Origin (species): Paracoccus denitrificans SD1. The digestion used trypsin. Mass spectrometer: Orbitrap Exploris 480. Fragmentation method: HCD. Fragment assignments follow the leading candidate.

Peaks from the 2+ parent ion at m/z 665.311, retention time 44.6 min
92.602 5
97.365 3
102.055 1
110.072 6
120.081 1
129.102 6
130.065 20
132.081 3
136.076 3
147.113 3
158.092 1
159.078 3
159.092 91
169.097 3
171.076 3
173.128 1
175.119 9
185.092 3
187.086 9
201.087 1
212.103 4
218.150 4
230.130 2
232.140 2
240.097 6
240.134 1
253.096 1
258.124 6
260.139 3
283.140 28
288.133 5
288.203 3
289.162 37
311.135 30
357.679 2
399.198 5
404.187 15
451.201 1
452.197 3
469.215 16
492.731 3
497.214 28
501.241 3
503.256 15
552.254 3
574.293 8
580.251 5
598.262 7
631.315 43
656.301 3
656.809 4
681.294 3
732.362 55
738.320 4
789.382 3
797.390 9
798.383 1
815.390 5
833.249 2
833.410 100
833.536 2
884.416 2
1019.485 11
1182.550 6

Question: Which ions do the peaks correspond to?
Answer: 158.092 is y1-NH3 | 159.078 is internal TG | 159.092 is immonium W | 175.119 is y1 | 212.103 is a3 | 230.130 is internal AW-CO | 232.140 is y2 | 240.097 is b3 | 258.124 is internal AW | 260.139 is internal WT-CO | 283.140 is a4 | 288.133 is internal WT | 289.162 is y3 | 311.135 is b4 | 357.679 is y8-H2O 2+ | 404.187 is y4 | 497.214 is b5 | 501.241 is y10-H2O 2+ | 503.256 is y5 | 574.293 is y6 | 580.251 is b6-H2O | 598.262 is b6 | 631.315 is y7 | 656.301 is precursor-H2O 2+ | 656.809 is precursor-H2O 2+ M+1 | 681.294 is b7-H2O | 732.362 is y8 | 738.320 is b8-H2O | 833.410 is y9 | 1019.485 is y10

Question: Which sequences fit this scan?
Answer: (pyro)-QGAAWTTGAVDGGR - near certain

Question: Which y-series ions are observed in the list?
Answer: y1, y2, y3, y4, y5, y6, y7, y8, y9 and y10.

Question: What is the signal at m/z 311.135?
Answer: That peak, m/z 311.135, is b4: the first 4 residues (QGAA), charge 1+.

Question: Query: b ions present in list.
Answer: b3, b4, b5 and b6.